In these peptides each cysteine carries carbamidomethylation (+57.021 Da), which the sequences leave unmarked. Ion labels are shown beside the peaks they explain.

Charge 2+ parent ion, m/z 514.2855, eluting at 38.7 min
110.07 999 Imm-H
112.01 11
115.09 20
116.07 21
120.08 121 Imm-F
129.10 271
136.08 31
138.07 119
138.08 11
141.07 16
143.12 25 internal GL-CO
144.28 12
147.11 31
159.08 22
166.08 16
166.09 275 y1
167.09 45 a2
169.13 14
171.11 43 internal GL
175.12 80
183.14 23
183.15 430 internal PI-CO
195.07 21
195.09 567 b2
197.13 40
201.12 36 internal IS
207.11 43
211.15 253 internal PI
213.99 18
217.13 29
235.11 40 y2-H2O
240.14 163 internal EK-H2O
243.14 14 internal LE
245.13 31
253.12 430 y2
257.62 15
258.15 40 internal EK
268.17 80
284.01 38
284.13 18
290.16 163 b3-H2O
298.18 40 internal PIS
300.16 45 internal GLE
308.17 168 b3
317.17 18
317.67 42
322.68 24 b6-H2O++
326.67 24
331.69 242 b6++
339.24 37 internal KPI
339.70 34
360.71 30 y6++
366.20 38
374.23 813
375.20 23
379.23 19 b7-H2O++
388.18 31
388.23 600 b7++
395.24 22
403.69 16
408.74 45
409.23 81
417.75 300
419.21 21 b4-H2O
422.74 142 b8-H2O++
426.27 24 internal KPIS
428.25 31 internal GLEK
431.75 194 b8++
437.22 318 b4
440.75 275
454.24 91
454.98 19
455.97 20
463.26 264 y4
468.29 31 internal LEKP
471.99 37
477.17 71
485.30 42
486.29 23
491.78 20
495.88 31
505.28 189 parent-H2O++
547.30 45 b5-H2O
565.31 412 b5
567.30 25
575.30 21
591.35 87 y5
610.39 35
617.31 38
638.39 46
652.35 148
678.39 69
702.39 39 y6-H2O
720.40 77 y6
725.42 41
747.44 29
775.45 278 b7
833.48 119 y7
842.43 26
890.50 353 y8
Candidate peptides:
1. HGLEKPISF - 0.99
Mods: none
Molecular formula: C48H74N12O13
Monoisotopic mass: 1026.5498 Da
Precursor mass error: +6.4 ppm
Matched intensity: 67%
Bonds covered: 8 of 8
Protein's organism: Homo sapiens
Neutral mass: 1026.556 Da

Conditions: Organism of origin: Homo sapiens. Fragmentation method: HCD.